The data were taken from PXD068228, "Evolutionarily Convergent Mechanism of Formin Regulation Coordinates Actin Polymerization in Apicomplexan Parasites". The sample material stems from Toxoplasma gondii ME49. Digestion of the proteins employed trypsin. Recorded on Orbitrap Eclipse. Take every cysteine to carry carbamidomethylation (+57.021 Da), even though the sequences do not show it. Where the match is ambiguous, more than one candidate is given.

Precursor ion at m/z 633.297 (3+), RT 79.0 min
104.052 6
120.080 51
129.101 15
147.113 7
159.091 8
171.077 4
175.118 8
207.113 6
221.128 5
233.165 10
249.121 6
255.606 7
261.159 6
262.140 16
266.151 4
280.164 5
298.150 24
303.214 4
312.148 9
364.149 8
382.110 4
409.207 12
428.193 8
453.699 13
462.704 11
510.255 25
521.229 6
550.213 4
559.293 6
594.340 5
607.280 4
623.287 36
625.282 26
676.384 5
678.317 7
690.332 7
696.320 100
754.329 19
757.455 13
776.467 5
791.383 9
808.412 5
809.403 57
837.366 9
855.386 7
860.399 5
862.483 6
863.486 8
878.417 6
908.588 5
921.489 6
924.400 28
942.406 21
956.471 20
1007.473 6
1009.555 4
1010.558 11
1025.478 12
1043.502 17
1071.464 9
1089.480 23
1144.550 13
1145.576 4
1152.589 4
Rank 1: KSM(+15.99)M(+15.99)IMTSFIADTFDK - 0.99
Modifications: oxidation on M3 and oxidation on M4 | Formula: C82H132N18O27S3 | Residues the ladder does not order: K1-M4
Peak assignments:
* 696.320 = y6
* 809.403 = y7
* 120.080 = imm F
* 623.287 = b5
* 924.400 = b8-18
* 625.282 = y5
* 510.255 = y4
* 1089.480 = b9
* 942.406 = b8
* 956.471 = y8
* 754.329 = b6
* 1043.502 = y9
* 262.140 = y2
* 129.101 = y1-18
* 1144.550 = y10
* 409.207 = y3
* 1025.478 = b9-64
* 462.704 = b8-18(2+)
* 233.165 = internal FI-28
* 1071.464 = b9-18
* 312.148 = b5(2+)
* 791.383 = b7-64
* 837.366 = b7-18
* 428.193 = b7(2+)
* 364.149 = internal DTF
* 147.113 = y1
* 690.332 = b6-64
* 255.606 = b4(2+)
* 559.293 = b5-64
* 261.159 = internal FI
* 104.052 = imm M
* 249.121 = internal TF
* 221.128 = internal TF-28
* 382.110 = internal SM(+15.99)M(+15.99)